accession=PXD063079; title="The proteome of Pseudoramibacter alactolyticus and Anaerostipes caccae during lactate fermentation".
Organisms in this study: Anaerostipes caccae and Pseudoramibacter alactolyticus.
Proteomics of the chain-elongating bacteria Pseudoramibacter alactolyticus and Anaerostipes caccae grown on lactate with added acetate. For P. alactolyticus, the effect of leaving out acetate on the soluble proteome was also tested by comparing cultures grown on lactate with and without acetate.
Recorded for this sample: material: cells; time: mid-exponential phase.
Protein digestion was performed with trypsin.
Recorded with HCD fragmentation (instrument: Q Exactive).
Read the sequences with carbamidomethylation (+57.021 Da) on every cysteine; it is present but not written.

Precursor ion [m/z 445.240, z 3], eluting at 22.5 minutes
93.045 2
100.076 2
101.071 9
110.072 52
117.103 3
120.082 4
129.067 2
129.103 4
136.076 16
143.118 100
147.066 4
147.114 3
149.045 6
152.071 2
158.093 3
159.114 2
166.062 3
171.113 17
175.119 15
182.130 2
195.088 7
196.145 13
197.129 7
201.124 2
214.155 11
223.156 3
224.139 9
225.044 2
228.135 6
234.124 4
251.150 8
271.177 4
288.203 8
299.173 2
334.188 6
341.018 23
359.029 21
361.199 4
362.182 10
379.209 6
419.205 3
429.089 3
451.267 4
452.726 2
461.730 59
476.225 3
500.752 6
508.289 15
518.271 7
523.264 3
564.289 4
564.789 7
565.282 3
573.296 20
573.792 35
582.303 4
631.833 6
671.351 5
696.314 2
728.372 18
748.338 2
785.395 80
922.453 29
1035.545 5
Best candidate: AVQLHGGYGYIR (very strong, 99%)
Mods: none
Molecular formula: C61H92N18O16
Explained intensity: 71%
Bond coverage: 11 of 11
Organism: Anaerostipes caccae
Labelled peaks: 143.118 a_2, 785.395 y_7, 461.730 y_8^2, 110.072 imm. H, 573.792 y_10-NH3^2, 922.453 y_8, 728.372 y_6, 171.113 b_2, 136.076 imm. Y, 175.119 y_1, 508.289 y_4, 101.071 imm. Q, 251.150 int(LH), 288.203 y_2, 195.088 int(HG), 518.271 y_9^2, 631.833 y_11^2, 379.209 int(QLH), 228.135 int(VQ), 671.351 y_5, 1035.545 y_9, 582.303 y_10^2, 271.177 a_3, 451.267 y_3, 223.156 int(LH-CO), 158.093 y_1-NH3, 299.173 b_3